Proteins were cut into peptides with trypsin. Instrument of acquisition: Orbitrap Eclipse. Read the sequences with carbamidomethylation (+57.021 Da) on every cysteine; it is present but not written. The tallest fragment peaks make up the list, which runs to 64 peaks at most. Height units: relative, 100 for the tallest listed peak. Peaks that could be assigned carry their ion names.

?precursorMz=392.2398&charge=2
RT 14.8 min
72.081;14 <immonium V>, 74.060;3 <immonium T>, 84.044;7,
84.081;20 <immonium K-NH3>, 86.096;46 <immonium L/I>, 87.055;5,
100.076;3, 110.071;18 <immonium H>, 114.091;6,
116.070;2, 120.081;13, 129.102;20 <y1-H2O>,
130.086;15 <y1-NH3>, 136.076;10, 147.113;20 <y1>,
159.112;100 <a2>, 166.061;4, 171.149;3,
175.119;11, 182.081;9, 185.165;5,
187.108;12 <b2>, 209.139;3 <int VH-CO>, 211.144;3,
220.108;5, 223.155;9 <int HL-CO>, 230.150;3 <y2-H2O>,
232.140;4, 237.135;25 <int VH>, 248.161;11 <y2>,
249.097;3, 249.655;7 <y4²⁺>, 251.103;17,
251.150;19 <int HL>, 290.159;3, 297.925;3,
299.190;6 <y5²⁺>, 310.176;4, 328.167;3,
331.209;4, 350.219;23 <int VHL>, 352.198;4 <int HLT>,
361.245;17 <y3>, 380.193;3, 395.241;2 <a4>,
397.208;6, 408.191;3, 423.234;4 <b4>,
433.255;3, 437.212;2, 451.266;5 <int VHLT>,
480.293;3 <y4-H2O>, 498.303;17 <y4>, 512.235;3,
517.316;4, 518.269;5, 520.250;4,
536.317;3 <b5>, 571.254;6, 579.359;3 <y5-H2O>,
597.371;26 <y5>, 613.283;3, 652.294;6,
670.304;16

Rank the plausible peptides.
1. SVVHLTK - 99%

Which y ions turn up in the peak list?
y1, y2, y3, y4 and y5.

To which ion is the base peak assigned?
At m/z 159.112 the ion is a2, which denotes the first 2 residues (SV), charge 1+, minus CO.